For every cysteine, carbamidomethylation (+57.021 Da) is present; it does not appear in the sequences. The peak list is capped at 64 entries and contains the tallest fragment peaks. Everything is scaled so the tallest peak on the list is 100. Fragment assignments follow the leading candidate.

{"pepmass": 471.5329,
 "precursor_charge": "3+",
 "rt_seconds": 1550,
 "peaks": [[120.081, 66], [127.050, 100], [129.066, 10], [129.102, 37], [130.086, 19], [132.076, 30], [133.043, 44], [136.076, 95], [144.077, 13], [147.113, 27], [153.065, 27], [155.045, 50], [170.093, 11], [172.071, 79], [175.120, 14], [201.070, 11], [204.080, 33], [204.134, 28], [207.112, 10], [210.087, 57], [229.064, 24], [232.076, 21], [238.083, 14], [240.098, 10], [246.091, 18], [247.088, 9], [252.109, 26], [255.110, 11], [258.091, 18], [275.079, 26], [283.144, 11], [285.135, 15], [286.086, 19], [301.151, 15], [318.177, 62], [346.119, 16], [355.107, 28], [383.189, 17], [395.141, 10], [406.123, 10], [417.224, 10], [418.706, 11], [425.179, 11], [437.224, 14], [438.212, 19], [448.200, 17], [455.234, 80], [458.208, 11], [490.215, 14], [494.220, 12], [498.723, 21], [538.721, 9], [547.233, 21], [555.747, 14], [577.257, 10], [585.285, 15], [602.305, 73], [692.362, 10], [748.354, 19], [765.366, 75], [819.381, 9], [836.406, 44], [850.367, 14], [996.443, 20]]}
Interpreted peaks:
120.081: immonium F
129.102: y1-H2O+
130.086: y1-NH3+
133.043: immonium C(cam)
136.076: immonium Y
144.077: a2+
147.113: y1+
155.045: b2-NH3+
172.071: b2+
204.080: int(CA-CO)
204.134: y2+
232.076: int(CA)
246.091: int(NM)
247.088: int(NC-CO)
252.109: int(HN)
275.079: int(NC)
285.135: int(FH)
286.086: b3-NH3+
301.151: y3-NH3+
318.177: y3+
346.119: int(NCA)
383.189: y6++
395.141: int(CAY)
406.123: int(MNC)
418.706: y7++
437.224: y4-H2O+
438.212: y4-NH3+
448.200: int(YFH)
455.234: y4+
490.215: y8-NH3++
498.723: y8++
547.233: y9-NH3++
555.747: y9++
585.285: y5-NH3+
602.305: y5+
765.366: y6+
819.381: y7-NH3+
836.406: y7+
996.443: y8+
Candidate peptides: {"GNMNCAYFHNGK": "very high, 99%"}
Mods: only the fixed ones | Molecular formula: C59H85N19O18S2 | Calculated monoisotopic mass: 1411.5761 Da | Mass error: +0.5 ppm | Explained intensity: 71% | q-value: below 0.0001 | Protein match: C-type lectin domain family 1 member B (CLEC1B, Q9P126) | Position in protein: 191-202 | Species: Homo sapiens | Measured neutral mass: 1411.577 Da

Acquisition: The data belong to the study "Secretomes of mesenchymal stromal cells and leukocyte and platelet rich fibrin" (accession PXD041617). The sample was taken from Homo sapiens. Recorded for this sample: material: L-PRF conditioned medium; extract: conditioned medium, 3 kDa ultrafiltration. Digestion enzyme: trypsin. Fragmentation by HCD; spectra measured on LTQ Orbitrap Elite.